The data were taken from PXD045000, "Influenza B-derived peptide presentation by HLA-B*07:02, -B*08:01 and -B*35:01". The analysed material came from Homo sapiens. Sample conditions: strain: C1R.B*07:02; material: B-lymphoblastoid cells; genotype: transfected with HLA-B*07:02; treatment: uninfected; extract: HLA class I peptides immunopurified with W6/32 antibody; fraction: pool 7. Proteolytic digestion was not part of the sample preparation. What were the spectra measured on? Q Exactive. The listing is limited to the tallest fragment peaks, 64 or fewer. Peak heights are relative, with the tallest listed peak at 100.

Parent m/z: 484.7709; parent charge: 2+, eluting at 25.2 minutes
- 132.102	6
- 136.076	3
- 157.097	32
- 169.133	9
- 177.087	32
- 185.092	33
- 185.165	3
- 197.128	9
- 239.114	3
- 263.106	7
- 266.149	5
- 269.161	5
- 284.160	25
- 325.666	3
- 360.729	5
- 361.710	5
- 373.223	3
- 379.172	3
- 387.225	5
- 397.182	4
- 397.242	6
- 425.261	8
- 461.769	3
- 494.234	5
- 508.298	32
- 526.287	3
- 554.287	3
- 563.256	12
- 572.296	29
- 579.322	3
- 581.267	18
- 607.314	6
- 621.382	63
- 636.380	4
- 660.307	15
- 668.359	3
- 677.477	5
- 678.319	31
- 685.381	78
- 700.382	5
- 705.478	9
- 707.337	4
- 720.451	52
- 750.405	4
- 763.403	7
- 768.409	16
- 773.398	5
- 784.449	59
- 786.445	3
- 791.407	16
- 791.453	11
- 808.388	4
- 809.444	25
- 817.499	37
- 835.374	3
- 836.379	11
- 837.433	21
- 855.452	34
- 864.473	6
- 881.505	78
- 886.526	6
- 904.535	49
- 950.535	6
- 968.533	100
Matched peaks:
m/z 132.102: y1
m/z 157.097: a2
m/z 185.092: b2
m/z 266.149: b3-H2O
m/z 269.161: y2
m/z 284.160: b3
m/z 397.242: b4
m/z 425.261: y3
m/z 508.298: y4-CH4SO
m/z 554.287: y4-H2O
m/z 572.296: y4
m/z 621.382: y5-CH4SO
m/z 636.380: b6-CH4SO
m/z 668.359: y5-NH3
m/z 685.381: y5
m/z 700.382: b6
m/z 720.451: y6-CH4SO
m/z 750.405: int PVLM[+15.9949]RH
m/z 784.449: y6
m/z 809.444: a7
m/z 817.499: y7-CH4SO
m/z 837.433: b7
m/z 864.473: y7-NH3
m/z 881.505: y7
m/z 968.533: prec
Ranked matches: {"SPVLM[+15.9949]RHL": "99%"}
Mods: oxidation on M5; Molecular formula: C42H73N13O11S; Monoisotopic mass: 967.5273 Da; Matched intensity: 65%; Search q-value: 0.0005; Protein match: Flap endonuclease 1 (FEN1, P39748); Organism: Homo sapiens